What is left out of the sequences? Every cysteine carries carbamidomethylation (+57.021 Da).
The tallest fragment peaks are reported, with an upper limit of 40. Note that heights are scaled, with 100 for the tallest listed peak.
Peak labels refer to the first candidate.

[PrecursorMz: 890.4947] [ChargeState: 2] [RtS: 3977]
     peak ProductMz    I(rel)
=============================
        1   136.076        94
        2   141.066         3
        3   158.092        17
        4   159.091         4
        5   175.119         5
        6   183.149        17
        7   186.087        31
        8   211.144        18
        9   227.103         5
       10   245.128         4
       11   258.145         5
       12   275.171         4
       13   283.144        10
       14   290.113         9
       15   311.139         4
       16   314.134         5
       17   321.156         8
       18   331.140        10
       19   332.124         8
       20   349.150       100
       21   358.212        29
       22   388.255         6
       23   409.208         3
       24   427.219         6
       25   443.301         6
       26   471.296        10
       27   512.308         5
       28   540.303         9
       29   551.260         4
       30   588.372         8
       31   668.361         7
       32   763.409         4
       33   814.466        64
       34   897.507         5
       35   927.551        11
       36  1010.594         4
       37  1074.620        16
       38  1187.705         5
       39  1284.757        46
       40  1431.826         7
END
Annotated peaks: 275.171 -> y2, 388.255 -> y3, 588.372 -> y5, 814.466 -> y7, 927.551 -> y8, 1074.620 -> y9, 1187.705 -> y10, 1284.757 -> y11, 1431.826 -> y12, 186.087 -> b2, 349.150 -> b3, 258.145 -> y2-NH3, 331.140 -> b3-H2O, 332.124 -> b3-NH3, 158.092 -> a2, 321.156 -> a3, 183.149 -> internal PL-CO, 211.144 -> internal PL, 227.103 -> internal PE, 245.128 -> internal FP, 283.144 -> internal YF-CO, 311.139 -> internal YF, 314.134 -> internal PES, 358.212 -> internal FPL, 427.219 -> internal IPES, 471.296 -> internal PLFI, 540.303 -> internal PESLL, 668.361 -> internal PESLLQ, 136.076 -> imm. Y
Peptide: NAYFPLFIPESLLQK
Estimated probability: 99%
Not ruled out: none
Bonds covered: 10 of 14 | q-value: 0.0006 | From protein: Proline--tRNA ligase (proS, F4LU79) | Taxon: Tepidanaerobacter acetatoxydans | Stretches of unproven order: N1-A2, P9-E10, S11-L12, Q14-K15

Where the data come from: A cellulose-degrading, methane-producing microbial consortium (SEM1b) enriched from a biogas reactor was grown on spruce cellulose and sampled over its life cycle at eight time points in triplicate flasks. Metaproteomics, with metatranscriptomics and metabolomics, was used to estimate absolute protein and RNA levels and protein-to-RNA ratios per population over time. Conditions of this sample: organism: SEM1b microbial consortium (Ruminiclostridium thermocellum, Coprothermobacter proteolyticus, Methanothermobacter thermautotrophicus and others); material: cells from culture; medium: spruce cellulose medium; time: 23 h. Peptides were generated by digestion with trypsin. These are HCD spectra acquired on Q Exactive.